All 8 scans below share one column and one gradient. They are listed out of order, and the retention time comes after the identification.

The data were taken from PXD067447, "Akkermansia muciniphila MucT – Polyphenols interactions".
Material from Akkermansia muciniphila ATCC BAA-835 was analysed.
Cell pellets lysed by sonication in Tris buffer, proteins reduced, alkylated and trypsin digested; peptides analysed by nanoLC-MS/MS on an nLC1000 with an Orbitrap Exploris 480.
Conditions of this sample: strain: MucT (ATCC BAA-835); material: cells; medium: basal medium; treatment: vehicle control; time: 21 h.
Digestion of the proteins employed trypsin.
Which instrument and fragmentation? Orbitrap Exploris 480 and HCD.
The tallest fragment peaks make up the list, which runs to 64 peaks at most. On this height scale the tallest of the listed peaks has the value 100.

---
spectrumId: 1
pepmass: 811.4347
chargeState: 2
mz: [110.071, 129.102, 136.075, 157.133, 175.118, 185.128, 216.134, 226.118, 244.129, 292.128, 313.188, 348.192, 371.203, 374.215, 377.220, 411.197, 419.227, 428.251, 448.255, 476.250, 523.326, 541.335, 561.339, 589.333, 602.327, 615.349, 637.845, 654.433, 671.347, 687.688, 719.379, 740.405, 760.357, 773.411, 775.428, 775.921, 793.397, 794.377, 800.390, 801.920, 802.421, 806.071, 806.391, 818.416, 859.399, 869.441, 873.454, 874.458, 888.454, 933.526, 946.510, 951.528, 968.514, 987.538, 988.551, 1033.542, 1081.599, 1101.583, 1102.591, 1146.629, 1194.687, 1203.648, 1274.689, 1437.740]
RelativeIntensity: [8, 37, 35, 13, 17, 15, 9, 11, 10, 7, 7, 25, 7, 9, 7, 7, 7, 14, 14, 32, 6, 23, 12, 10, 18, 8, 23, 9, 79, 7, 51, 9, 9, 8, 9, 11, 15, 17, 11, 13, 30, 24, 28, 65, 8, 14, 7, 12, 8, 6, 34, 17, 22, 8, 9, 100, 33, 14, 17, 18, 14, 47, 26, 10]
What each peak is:
ion	m/z
y1	175.118
y3	374.215
y6	671.347
y7	818.416
y8	946.510
y9	1033.542
y10	1146.629
y11	1203.648
y11 2+	602.327
y12	1274.689
y12 2+	637.845
y13	1437.740
y13 2+	719.379
y14 2+	775.921
b2	185.128
b3	348.192
b4	419.227
b5	476.250
b6	589.333
b9	951.528
b9-H2O	933.526
b11-NH3	1102.591
a2	157.133
a5	448.255
a6	561.339
SK internal	216.134
YAG internal	292.128
immonium Y	136.075
ID: ALYAGISKFPAEQAR
Confidence: 0.90
Likely co-fragmented peptide: LADKIIVELNAAHSK [z=2] - y3 371.203, b4 428.251, b5 541.335, y7 740.405, y8 869.441, y9 968.514, y10 1081.599, y11 1194.687
Retention time: 25.0 min

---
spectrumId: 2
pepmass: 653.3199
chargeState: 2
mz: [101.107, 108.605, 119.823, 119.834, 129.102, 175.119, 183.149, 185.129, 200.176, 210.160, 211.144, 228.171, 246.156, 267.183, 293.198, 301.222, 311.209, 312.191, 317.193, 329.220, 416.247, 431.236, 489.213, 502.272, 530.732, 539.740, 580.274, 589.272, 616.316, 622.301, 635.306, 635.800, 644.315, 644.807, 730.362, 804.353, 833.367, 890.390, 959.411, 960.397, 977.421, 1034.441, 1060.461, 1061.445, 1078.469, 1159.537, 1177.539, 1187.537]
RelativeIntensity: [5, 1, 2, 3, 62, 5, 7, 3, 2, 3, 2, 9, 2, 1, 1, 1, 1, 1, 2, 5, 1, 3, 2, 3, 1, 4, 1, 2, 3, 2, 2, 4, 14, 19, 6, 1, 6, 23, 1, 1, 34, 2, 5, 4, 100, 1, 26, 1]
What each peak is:
ion	m/z
y1	175.119
y2	246.156
y3	317.193
y4	431.236
y5	502.272
y6	616.316
y7	730.362
y8	833.367
y9	890.390
y10	977.421
y10 2+	489.213
y11	1078.469
y11 2+	539.740
y12	1177.539
y12 2+	589.272
b2	228.171
b3	329.220
b4	416.247
y10-H2O	959.411
y10-NH3	960.397
y11-H2O	1060.461
y11-NH3	1061.445
y11-H2O 2+	530.732
y12-H2O	1159.537
b2-H2O	210.160
b2-NH3	211.144
b3-H2O	311.209
b3-NH3	312.191
a1	101.107
a2	200.176
a3	301.222
parent-H2O 2+	644.315
parent-NH3 2+	644.807
ID: KVTSGCNNANAAR
Confidence: 0.99
Retention time: 7.1 min

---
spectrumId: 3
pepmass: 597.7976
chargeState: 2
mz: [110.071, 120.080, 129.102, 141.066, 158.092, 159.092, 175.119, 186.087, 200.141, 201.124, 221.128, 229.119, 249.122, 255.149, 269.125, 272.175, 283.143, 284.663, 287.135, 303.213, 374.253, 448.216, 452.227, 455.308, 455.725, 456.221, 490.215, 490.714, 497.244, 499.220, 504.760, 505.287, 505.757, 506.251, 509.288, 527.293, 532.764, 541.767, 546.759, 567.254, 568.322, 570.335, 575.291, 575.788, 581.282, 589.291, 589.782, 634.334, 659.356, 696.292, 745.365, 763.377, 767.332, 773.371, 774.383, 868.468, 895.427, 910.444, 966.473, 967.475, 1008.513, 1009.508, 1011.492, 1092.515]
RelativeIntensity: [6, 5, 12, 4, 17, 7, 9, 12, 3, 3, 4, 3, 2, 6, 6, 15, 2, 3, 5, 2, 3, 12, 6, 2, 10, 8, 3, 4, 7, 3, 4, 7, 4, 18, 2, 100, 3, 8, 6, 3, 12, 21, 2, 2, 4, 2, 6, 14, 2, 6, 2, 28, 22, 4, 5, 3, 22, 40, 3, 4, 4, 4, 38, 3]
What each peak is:
ion	m/z
y1	175.119
y3	452.227
y4	567.254
y5	696.292
y6	767.332
y7	895.427
y7 2+	448.216
y8	1008.513
y8 2+	504.760
y1-NH3	158.092
a2	272.175
parent-NH3 2+	589.291
immonium W	159.092
y8 isotope	1009.508
ID: WLKAEDNYR
Confidence: 0.99
Likely co-fragmented peptide: NATFEEMAKR [z=2] - b2 186.087, b3 287.135, y2 303.213, y3 374.253, y5 634.334, y6 763.377, y7 910.444, y8 1011.492
Retention time: 16.1 min

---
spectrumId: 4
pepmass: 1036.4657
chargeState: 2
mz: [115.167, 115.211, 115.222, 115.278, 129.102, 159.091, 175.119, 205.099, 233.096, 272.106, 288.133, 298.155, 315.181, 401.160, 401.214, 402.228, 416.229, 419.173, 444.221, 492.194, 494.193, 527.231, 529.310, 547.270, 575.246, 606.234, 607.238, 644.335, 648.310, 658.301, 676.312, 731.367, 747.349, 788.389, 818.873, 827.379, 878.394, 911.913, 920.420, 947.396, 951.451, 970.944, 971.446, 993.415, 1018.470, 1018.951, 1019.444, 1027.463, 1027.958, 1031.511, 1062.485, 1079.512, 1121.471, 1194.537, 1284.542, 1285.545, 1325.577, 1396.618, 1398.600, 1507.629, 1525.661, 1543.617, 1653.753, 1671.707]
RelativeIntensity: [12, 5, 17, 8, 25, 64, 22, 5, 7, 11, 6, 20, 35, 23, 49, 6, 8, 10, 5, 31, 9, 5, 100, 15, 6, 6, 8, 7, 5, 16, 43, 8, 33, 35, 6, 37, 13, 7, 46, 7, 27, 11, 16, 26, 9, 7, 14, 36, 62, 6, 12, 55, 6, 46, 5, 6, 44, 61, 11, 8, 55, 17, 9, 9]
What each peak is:
ion	m/z
y1	175.119
y3	401.214
y4	529.310
y5	644.335
y6	731.367
y7	788.389
y8	951.451
y9	1079.512
y10	1194.537
y11	1325.577
y12	1396.618
y13	1525.661
y14	1653.753
y14 2+	827.379
y15 2+	920.420
y16 2+	970.944
b2	233.096
b3	419.173
b4	547.270
b5	676.312
b6	747.349
b7	878.394
b8	993.415
b9	1121.471
b10	1284.542
b13	1543.617
b14	1671.707
y9-NH3	1062.485
y14-NH3 2+	818.873
y15-NH3 2+	911.913
b3-H2O	401.160
b5-H2O	658.301
a2	205.099
parent-H2O 2+	1027.463
parent-NH3 2+	1027.958
TW internal	288.133
WK internal	315.181
TWK internal	416.229
WKE internal	444.221
immonium W	159.091
y16 2+ isotope	971.446
b10 isotope	1285.545
ID: MTWKEAMDQYGSDKPER
Confidence: 0.99
Retention time: 26.8 min

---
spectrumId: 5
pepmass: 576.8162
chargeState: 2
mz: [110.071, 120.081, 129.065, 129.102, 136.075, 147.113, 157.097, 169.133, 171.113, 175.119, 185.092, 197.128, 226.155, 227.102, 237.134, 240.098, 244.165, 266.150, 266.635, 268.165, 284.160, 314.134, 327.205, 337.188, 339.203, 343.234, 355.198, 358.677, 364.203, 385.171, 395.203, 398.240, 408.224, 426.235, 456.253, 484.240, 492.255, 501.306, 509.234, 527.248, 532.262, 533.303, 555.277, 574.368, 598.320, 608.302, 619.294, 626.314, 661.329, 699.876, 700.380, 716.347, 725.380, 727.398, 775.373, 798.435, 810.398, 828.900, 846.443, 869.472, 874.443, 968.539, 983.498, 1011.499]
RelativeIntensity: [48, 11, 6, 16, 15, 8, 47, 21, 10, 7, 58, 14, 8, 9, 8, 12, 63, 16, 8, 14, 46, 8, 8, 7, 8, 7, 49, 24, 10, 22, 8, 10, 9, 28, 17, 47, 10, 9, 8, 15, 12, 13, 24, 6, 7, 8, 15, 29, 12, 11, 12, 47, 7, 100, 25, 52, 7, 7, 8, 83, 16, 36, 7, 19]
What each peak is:
ion	m/z
y1	147.113
y2	244.165
y3	343.234
y5	501.306
y7	727.398
y7 2+	364.203
y8	798.435
y9	869.472
y10	968.539
y11 2+	533.303
b2	185.092
b3	284.160
b4	355.198
b5	426.235
b9	810.398
y1-H2O	129.102
y2-H2O	226.155
b3-H2O	266.150
b4-H2O	337.188
b5-H2O	408.224
a2	157.097
a4	327.205
a5	398.240
PV-CO internal	169.133
VA internal	171.113
PV internal	197.128
PE internal	227.102
PVA internal	268.165
PES internal	314.134
PVAA internal	339.203
APES internal	385.171
PESAV internal	484.240
ID: SPVAAPESAVPK
Confidence: 0.99
Likely co-fragmented peptide: AGFEVRDVHPSHYGR [z=3] - b2 129.065, y1 175.119, y3 395.203, y4 532.262, y5 619.294, y6 716.347, b7 775.373, b8 874.443, b9 1011.499
Retention time: 15.2 min

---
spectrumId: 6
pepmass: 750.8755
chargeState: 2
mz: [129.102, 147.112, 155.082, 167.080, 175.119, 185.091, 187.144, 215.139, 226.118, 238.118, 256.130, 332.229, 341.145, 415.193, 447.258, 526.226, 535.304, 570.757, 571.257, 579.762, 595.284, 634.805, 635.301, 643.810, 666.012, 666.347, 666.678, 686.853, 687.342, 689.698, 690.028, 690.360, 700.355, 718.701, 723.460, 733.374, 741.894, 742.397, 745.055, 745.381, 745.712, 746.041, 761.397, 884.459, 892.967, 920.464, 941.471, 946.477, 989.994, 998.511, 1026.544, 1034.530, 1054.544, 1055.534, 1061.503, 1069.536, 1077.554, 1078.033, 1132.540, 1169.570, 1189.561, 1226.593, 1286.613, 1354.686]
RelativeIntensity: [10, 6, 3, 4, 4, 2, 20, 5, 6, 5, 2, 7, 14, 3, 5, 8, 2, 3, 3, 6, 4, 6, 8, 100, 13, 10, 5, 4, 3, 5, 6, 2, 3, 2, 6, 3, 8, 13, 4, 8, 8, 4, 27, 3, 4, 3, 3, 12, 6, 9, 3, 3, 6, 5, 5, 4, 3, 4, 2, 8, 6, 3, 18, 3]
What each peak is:
ion	m/z
y1	147.112
y4	535.304
y6	761.397
y8	946.477
y9	1061.503
y10	1132.540
y11	1189.561
y11 2+	595.284
y12	1286.613
y12 2+	643.810
y13 2+	700.355
b2	215.139
y1-H2O	129.102
y12-H2O 2+	634.805
y12-NH3 2+	635.301
a2	187.144
PG internal	155.082
QP internal	226.118
PGAD internal	341.145
PGADGQ internal	526.226
ID: TLPGADGQPETMRK
Confidence: 0.99
Retention time: 12.7 min

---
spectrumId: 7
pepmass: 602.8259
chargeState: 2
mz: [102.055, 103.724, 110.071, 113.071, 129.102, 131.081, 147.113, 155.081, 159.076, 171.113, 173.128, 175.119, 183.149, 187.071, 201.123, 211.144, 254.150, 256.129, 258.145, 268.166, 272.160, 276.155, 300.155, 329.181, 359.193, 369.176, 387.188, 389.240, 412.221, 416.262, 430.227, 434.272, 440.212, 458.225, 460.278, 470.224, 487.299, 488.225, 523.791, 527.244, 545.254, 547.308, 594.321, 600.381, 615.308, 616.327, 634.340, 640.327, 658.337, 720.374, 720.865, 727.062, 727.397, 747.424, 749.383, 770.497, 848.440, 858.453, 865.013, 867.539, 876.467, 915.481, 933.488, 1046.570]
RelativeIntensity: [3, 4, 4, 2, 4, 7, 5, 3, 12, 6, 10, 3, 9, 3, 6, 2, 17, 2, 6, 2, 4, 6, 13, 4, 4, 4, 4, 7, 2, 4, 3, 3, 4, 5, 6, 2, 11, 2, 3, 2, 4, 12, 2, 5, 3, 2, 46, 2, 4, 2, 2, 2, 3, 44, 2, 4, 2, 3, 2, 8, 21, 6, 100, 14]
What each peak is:
ion	m/z
y1	147.113
y2	276.155
y3	389.240
y4	460.278
y5	547.308
y6	634.340
y7	747.424
y8	876.467
y9	933.488
y10	1046.570
y10 2+	523.791
b2	159.076
b3	272.160
b4	329.181
b5	458.225
b7	658.337
y1-H2O	129.102
y2-H2O	258.145
y6-H2O	616.327
y8-H2O	858.453
y8-NH3 2+	430.227
y9-H2O	915.481
b3-H2O	254.150
b5-H2O	440.212
b7-H2O	640.327
a2	131.081
LG internal	171.113
SL-CO internal	173.128
GE internal	187.071
SL internal	201.123
LGE internal	300.155
ISSA internal	359.193
SLGE internal	387.188
immonium E	102.055
ID: ASLGEISSALEK
Confidence: 0.99
Retention time: 28.8 min

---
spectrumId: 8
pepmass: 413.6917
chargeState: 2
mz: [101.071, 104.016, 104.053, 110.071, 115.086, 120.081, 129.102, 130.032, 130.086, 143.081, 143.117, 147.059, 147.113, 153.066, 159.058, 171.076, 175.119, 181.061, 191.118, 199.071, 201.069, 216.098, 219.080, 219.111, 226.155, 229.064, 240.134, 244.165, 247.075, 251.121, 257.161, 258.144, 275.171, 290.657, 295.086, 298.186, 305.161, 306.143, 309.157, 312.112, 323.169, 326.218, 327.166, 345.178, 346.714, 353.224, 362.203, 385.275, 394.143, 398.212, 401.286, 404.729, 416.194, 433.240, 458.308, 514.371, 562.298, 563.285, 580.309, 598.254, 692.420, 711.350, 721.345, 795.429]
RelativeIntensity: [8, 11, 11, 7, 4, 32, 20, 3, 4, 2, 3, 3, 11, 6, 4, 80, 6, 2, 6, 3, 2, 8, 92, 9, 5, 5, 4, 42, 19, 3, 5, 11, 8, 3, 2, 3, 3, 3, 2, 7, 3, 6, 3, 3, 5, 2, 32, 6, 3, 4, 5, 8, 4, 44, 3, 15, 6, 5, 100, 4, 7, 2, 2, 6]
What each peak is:
ion	m/z
y1	147.113
y2	275.171
y3	362.203
y4	433.240
y5	580.309
y5 2+	290.657
y6	711.350
b2	247.075
b3	394.143
y1-H2O	129.102
y1-NH3	130.086
y2-H2O	257.161
y2-NH3	258.144
y3-NH3	345.178
y5-H2O	562.298
y5-NH3	563.285
b2-H2O	229.064
a2	219.080
FA-CO internal	191.118
SQ internal	216.098
FA internal	219.111
FAS internal	306.143
immonium Q	101.071
immonium M	104.053
immonium F	120.081
ID: DMFASQK
Confidence: 0.99
Retention time: 15.0 min